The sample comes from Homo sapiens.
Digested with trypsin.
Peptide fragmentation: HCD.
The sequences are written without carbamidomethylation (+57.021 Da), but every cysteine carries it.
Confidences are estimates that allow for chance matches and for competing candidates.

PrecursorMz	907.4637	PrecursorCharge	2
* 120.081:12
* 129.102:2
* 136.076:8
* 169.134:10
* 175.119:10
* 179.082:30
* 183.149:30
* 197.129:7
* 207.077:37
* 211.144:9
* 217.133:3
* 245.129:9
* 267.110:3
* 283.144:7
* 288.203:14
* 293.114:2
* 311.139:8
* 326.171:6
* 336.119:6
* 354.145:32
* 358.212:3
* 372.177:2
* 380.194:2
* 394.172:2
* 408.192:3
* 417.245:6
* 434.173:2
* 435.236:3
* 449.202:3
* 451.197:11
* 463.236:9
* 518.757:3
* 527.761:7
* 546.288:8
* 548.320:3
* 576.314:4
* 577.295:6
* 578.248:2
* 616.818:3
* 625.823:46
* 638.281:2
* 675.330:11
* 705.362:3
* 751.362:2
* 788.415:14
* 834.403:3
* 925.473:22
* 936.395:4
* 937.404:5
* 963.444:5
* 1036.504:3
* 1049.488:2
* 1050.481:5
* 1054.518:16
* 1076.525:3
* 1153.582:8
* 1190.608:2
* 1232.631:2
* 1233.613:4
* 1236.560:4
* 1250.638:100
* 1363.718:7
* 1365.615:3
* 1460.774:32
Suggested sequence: (carb)-YFPIPVEHLEEEIR, confident, 99%
Monoisotopic mass: 1812.9046 Da
Mass error: +4.5 ppm
Cleavages seen: 13 of 13
Protein match: Receptor-type tyrosine-protein phosphatase epsilon (PTPRE, P23469)
Location: 112-125
Organism: Homo sapiens
Precursor neutral mass: 1812.913 Da
Residues the ladder does not order: none
Peaks accounted for:
175.119: y1+
288.203: y2+
417.245: y3+
546.288: y4+
675.330: y5+
788.415: y6+
925.473: y7+
463.236: y7++
1054.518: y8+
527.761: y8++
1153.582: y9+
577.295: y9++
1250.638: y10+
625.823: y10++
1363.718: y11+
1460.774: y12+
207.077: b1+
354.145: b2+
451.197: b3+
1036.504: y8-H2O+
518.757: y8-H2O++
1232.631: y10-H2O+
1233.613: y10-NH3+
616.818: y10-H2O++
179.082: a1+
169.134: int. PV-CO
183.149: int. PI-CO
197.129: int. PV
211.144: int. PI
217.133: int. FP-CO
245.129: int. FP
267.110: int. EH
326.171: int. PVE
358.212: int. FPI
372.177: int. LEE
380.194: int. EHL
576.314: int. PVEHL
705.362: int. PVEHLE
120.081: Imm-F
136.076: Imm-Y